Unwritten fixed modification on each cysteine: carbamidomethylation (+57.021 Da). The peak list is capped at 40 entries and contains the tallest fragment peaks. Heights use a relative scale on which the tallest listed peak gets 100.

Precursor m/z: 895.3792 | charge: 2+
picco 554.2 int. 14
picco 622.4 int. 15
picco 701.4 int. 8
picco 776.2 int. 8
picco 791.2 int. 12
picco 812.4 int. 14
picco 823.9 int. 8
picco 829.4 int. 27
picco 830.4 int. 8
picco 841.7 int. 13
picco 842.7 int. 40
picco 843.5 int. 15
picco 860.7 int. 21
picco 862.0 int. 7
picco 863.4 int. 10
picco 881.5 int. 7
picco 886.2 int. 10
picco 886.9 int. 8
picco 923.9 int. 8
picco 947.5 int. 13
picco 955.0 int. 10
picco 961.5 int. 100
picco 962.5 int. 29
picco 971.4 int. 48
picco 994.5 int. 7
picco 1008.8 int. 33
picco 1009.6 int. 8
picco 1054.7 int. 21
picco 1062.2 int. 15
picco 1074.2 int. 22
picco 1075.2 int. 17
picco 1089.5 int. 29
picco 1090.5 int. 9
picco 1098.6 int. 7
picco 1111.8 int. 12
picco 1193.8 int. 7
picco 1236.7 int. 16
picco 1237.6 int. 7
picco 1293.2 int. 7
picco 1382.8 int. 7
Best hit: M[+15.9949]ENYFQPEIECASR
Match confidence: 90%
Mods: oxidation on M1
Elemental formula: C75H112N20O27S2
Theoretical neutral mass: 1788.7447 Da
Share of listed intensity explained: 42%
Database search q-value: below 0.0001
Neutral mass: 1788.744 Da
Order not fixed by the main ion series: M1-Y4, P7-I9, E10-R14
Peak identities:
ion	m/z
b4	554.2
y5	622.4
b5	701.4
b6-NH3	812.4
b6	829.4
b6 13C	830.4
y8	961.5
y8 13C	962.5
y9	1089.5
y9 13C	1090.5
y10	1236.7
y10 13C	1237.6
y11-NH3	1382.8

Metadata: Sample from Eubacterium limosum. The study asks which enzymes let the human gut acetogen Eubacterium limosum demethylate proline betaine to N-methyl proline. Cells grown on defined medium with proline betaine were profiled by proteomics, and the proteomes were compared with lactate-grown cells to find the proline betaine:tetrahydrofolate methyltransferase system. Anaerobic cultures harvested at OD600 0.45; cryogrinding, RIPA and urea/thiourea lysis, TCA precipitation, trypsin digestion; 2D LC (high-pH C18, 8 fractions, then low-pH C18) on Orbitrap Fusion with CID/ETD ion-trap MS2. Recorded for this sample: strain: ATCC 8486; material: cells; medium: defined medium with 50 mM proline betaine; treatment: growth substrate proline betaine. Digestion of the proteins employed trypsin. Run on Orbitrap Fusion. The fragment scans are low resolution (about ±0.5 m/z).